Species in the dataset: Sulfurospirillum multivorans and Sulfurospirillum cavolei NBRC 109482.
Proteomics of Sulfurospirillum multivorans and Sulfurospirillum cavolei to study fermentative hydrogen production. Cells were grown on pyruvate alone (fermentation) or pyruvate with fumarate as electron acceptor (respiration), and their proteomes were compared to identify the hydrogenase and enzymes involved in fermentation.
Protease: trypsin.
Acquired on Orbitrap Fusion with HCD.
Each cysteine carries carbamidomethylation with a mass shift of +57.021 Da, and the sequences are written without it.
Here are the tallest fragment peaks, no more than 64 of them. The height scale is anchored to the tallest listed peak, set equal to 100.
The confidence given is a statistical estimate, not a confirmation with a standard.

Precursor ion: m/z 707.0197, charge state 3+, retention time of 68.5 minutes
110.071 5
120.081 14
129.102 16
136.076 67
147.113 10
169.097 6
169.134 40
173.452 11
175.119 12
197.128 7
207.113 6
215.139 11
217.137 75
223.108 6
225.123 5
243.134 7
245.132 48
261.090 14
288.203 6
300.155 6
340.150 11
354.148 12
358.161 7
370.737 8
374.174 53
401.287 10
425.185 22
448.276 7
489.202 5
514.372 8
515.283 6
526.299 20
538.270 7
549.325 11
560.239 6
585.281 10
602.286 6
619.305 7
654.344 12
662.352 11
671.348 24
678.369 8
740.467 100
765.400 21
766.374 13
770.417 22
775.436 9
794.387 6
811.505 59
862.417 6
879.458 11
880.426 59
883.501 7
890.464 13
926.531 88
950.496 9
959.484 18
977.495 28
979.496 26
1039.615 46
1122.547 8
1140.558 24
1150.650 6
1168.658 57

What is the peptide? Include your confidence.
{"KGTLDFLDSYVDSETSTIK": "99%"}

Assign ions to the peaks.
- imm(Y), 136.076
- y8, 880.426
- b9, 977.495
- y9, 979.496
- b10, 1140.558
- y7, 765.400
- b9-H2O, 959.484
- y1-H2O, 129.102
- imm(F), 120.081
- b8, 890.464
- b6, 662.352
- y5, 549.325
- y1, 147.113
- b7, 775.436
- y6, 678.369
- b10-H2O, 1122.547
- y4, 448.276
- b5, 515.283
- b2-NH3, 169.097
- y8-H2O, 862.417
Likely interfering peptide: LMELDAPEIIIR (2+), giving y1 175.119, b2 245.132, y2 288.203, b3 374.174, y3 401.287, y4 514.372, b5 602.286, y6 740.467, y7 811.505, y8 926.531, y9 1039.615, y10 1168.658